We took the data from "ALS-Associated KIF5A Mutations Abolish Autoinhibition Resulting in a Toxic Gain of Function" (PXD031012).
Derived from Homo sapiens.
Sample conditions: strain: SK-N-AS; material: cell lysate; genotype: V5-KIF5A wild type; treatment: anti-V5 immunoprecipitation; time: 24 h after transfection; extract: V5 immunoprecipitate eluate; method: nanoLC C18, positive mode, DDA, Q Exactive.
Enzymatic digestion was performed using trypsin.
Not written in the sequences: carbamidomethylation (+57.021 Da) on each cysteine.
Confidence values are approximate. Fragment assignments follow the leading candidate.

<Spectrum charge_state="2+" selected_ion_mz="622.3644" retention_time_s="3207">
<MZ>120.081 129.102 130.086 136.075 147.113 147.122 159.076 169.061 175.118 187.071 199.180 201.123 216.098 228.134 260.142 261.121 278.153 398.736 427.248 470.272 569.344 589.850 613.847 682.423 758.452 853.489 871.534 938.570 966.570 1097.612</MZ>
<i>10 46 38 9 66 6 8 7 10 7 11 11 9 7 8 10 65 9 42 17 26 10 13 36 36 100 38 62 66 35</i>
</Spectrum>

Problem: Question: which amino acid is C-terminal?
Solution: K (lysine).

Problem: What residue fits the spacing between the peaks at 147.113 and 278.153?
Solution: A residue mass of 131.040, that of methionine (M), matches the observed gap of 131.040.

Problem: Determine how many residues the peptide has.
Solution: The peptide has 11 residues.

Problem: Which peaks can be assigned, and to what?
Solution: 147.113 is y1 +K, 278.153 is y2 +M, 470.272 is b4, 569.344 is b5 +V, 682.423 is b6 +L, 398.736 is b7++ +N, 853.489 is b8 +G, 427.248 is b8++, 966.570 is b9 +L, 1097.612 is b10 +M, 129.102 is y1-H2O, 130.086 is y1-NH3, 260.142 is y2-H2O, 613.847 is precursor-NH3++, 228.134 is LN internal

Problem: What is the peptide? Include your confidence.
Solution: RIAEVLNGLMK (confident)

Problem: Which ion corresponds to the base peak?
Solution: Ion: b8. m/z: 853.489. Corresponds to the first 8 residues (RIAEVLNG), charge 1+.

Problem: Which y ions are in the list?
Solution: y1 and y2.

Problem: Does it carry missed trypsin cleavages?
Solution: The chain stayed uncut after R1, which makes 1.

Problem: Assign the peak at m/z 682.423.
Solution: The peak at m/z 682.423 is the ion b6, which here means the first 6 residues (RIAEVL), charge 1+.